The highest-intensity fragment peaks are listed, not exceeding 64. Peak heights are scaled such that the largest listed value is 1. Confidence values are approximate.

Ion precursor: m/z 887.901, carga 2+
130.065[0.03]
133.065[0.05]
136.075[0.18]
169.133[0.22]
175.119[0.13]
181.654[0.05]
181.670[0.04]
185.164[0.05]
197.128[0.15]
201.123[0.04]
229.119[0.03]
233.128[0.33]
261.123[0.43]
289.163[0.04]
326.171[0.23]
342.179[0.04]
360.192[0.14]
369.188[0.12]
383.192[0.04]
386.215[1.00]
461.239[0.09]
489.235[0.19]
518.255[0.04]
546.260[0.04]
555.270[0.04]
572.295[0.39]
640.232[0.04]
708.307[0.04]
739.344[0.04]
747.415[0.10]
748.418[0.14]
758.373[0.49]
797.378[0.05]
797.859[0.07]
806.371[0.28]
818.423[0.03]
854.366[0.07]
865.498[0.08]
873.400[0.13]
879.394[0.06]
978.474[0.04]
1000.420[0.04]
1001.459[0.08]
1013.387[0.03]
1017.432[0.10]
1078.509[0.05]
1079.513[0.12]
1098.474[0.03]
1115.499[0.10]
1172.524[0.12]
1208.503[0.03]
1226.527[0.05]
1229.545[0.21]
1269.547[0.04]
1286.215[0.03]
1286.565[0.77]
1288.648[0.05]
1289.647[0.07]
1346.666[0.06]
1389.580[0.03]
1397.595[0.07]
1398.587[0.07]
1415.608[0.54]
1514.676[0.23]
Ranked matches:
1. YPVEGGGNQDWWPNR, secure, 99%
PTMs: none
Formula: C80H107N23O24
Calculated monoisotopic mass: 1773.7859 Da
Backbone bonds with an ion: 14 of 14
Protein match: Catalase-peroxidase (katG, P9WIE5)
Protein positions: 28-42
Residues whose order the peaks leave open: none
Annotated peaks:
386.215  y3
1286.565  y11
1415.608  y12
758.373  y5
261.123  b2
572.295  y4
233.128  a2
806.371  y14^2+
1514.676  y13
326.171  int(PVE)
169.133  int(PV-CO)
1229.545  y10
489.235  b4
136.075  imm(Y)
197.128  int(PV)
360.192  b3
175.119  y1
873.400  y6
1172.524  y9
369.188  y3-NH3
1115.499  y8
1017.432  b10
461.239  a4
1001.459  y7
797.859  y14-NH3^2+
1398.587  y12-NH3
1397.595  y12-H2O
879.394  precursor-NH3^2+
342.179  b3-H2O
289.163  y2
383.192  int(PVEG)
201.123  int(VE-CO)
1269.547  y11-NH3
546.260  b5
708.307  y12^2+
555.270  y4-NH3
1389.580  b12
1098.474  y8-NH3
229.119  int(VE)

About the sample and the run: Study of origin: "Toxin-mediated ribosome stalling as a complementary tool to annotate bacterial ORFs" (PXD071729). The sample was taken from Mycobacterium tuberculosis H37Rv. Cleaved with trypsin. The spectra were recorded on Orbitrap Eclipse.